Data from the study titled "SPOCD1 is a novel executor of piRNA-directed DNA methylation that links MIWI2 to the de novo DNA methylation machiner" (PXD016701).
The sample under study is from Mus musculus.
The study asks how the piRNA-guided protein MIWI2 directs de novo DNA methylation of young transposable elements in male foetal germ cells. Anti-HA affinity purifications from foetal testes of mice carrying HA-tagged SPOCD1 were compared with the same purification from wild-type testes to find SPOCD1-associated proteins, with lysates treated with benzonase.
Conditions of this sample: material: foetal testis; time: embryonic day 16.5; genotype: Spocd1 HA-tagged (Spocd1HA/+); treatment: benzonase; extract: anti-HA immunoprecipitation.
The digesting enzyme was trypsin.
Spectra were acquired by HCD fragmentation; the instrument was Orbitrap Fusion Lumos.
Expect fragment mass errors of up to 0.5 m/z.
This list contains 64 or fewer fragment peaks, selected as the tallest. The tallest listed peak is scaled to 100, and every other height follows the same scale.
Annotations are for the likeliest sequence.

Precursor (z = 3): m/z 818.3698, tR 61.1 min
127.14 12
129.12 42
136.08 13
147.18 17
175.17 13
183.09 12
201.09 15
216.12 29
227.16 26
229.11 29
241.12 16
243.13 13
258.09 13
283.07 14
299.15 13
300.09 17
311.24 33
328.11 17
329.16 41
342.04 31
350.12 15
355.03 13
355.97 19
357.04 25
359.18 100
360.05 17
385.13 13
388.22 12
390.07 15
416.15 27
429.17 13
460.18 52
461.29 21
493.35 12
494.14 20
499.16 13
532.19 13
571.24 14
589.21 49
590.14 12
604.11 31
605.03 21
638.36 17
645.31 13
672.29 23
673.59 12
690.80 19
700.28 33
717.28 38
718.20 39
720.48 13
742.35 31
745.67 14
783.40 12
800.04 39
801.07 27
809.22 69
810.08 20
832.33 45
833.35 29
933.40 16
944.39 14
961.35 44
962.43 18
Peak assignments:
y1 +R 175.17
y3 +PS 359.18
y4 +T 460.18
y5 +E 589.21
y6 +Q 717.28
y7 +D 832.33
y8 +E 961.35
b2 +SK 216.12
b3 +L 329.16
b6 +PEY 718.20
b8 +SQ 933.40
y5-H2O 571.24
b6-H2O or y6-NH3 700.28
Imm-Y 136.08
y3 iso1 360.05
y4 iso1 461.29
y5 iso1 590.14
y7 iso1 833.35
y8 iso1 962.43
Proposed sequence: SKLPEYSQTAEEEEDQETPSR
Certainty: high
Chemical formula: C101H157N27O44
Calculated monoisotopic mass: 2452.0878 Da
Mass error: -0.1 ppm
Intensity explained: 41%
Cleavages seen: 11 of 20
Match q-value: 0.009
Protein match: Apoptotic chromatin condensation inducer in the nucleus (Acin1, Q9JIX8)
Location: 236-256
Protein's organism: Mus musculus
Residues whose order the peaks leave open: S1-K2, P4-Y6, S7-Q8, T9-E13, P19-S20